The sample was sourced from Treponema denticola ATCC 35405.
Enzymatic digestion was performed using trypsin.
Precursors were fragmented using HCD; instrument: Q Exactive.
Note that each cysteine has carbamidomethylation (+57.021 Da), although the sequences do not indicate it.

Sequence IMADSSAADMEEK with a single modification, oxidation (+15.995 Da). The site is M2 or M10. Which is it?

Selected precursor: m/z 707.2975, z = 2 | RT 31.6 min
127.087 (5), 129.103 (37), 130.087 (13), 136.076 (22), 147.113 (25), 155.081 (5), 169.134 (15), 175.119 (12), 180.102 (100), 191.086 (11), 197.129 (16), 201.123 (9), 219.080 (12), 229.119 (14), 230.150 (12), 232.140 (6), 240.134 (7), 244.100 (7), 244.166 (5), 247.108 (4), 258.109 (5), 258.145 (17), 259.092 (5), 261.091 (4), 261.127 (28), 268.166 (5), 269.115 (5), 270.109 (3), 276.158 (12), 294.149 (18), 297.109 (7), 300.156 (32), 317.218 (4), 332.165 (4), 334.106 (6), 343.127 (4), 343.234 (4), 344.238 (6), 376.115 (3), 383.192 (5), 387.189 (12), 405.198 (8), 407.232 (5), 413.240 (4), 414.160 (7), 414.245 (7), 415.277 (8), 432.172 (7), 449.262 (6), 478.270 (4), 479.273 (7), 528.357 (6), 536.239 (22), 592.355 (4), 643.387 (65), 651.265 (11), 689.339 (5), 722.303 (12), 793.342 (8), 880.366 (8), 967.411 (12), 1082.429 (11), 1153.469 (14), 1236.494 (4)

The modified residue is M2: IM[Oxidation]ADSSAADMEEK. b2 at 261.127, y4 at 536.239 and y11 at 1153.469: consistent with M2, not with M10.

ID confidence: 0.99
Identified fragments: 129.103 (y1-H2O), 130.087 (y1-NH3), 147.113 (y1), 197.129 (b2-CH4SO), 258.109 (internal-AAD), 258.145 (y2-H2O), 261.127 (b2), 268.166 (b3-CH4SO), 276.158 (y2), 332.165 (b3), 334.106 (internal-M[Oxidation]AD), 376.115 (internal-DME), 383.192 (b4-CH4SO), 387.189 (y3-H2O), 405.198 (y3), 432.172 (y8-NH3++), 536.239 (y4), 651.265 (y5), 722.303 (y6), 793.342 (y7), 880.366 (y8), 967.411 (y9), 1082.429 (y10), 1153.469 (y11)